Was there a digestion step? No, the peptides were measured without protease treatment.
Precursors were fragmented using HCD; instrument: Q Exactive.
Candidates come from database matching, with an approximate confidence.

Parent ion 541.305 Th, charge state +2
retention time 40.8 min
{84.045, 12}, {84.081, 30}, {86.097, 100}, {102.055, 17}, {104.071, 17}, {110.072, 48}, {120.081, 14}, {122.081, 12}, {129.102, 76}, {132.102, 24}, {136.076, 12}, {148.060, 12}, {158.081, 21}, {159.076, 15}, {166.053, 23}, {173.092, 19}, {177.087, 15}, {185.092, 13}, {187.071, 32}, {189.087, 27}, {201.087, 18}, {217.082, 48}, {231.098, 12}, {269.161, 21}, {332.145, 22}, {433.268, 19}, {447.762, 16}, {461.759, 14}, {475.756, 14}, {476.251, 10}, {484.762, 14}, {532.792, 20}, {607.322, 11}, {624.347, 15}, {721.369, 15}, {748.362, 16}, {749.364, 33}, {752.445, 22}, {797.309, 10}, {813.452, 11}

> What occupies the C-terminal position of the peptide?
L/I, leucine or isoleucine.

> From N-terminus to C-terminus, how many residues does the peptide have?
Peptide length = 9 residues.

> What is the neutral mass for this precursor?
1080.595 Da = 2 × (m/z − 1.00728).

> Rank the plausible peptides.
SEIKQINHL - 99%

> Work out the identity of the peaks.
84.045 -> immonium E-H2O, 84.081 -> immonium K-NH3, 86.097 -> immonium L/I, 102.055 -> immonium E, 110.072 -> immonium H, 132.102 -> y1, 189.087 -> a2, 217.082 -> b2, 269.161 -> y2, 433.268 -> y7++, 475.756 -> b8++, 532.792 -> parent-NH3++, 607.322 -> y5-NH3, 624.347 -> y5, 752.445 -> y6, 813.452 -> b7

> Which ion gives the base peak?
m/z 86.097 is labelled immonium L/I, which refers to the immonium ion of leucine or isoleucine.

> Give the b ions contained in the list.
b2, b7 and b8.

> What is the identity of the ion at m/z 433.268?
The m/z 433.268 peak is y7++, meaning the last 7 residues (IKQINHL), charge 2+.